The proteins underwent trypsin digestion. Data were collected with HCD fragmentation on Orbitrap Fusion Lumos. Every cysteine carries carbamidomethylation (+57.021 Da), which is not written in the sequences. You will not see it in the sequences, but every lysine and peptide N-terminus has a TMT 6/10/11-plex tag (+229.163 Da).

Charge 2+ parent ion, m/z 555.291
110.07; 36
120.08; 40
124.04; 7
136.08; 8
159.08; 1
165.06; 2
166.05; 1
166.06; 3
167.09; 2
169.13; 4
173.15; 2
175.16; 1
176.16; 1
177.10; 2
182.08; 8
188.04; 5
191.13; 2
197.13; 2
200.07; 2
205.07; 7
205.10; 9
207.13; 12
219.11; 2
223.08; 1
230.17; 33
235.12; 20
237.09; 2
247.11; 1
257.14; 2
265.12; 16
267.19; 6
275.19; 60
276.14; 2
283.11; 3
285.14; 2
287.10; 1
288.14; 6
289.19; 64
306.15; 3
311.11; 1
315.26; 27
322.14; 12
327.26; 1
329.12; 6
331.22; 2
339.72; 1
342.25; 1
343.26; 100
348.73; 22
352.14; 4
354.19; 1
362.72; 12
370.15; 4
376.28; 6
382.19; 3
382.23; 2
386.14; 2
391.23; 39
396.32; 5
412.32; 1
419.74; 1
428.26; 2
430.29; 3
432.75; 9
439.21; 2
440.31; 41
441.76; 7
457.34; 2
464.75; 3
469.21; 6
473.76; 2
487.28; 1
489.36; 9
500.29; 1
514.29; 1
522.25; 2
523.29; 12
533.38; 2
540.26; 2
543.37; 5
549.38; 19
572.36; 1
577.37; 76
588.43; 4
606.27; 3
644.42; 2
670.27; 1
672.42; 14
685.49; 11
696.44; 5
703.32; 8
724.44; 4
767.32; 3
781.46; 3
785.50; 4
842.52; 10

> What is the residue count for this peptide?
Peptide length = 7 residues.

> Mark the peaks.
182.08 y1 +Y, 329.12 y2 +M[Oxidation], 386.14 y3 +G, 670.27 y5 +HF, 767.32 y6 +P, 343.26 b1 +I, 440.31 b2 +P, 577.37 b3 +H, 724.44 b4 +F, 362.72 b4^2, 781.46 b5 +G, 391.23 b5^2, 464.75 b6^2 +M[Oxidation], 265.12 y2-CH4SO, 311.11 y2-H2O, 322.14 y3-CH4SO, 469.21 y4-CH4SO, 606.27 y5-CH4SO, 703.32 y6-CH4SO, 382.23 b5-H2O^2, 315.26 a1, 412.32 a2, 549.38 a3, 696.44 a4, 523.29 p-CH4SO^2, 177.10 int(FG-CO), 205.07 int(GM[Oxidation]), 205.10 int(FG), 207.13 int(PH-CO), 235.12 int(PH), 257.14 int(HF-CO), 285.14 int(HF), 352.14 int(FGM[Oxidation]), 382.19 int(PHF), 439.21 int(PHFG), 110.07 immonium H, 120.08 immonium F, 136.08 immonium Y, 230.17 tag ion

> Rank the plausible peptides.
* IPHFGM[Oxidation]Y (confidence 98%)

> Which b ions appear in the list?
b1, b2, b3, b4, b5 and b6.

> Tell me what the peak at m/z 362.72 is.
The ion b4^2 gives the peak at m/z 362.72; it corresponds to the first 4 residues (IPHF), charge 2+.

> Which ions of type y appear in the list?
y1, y2, y3, y5 and y6.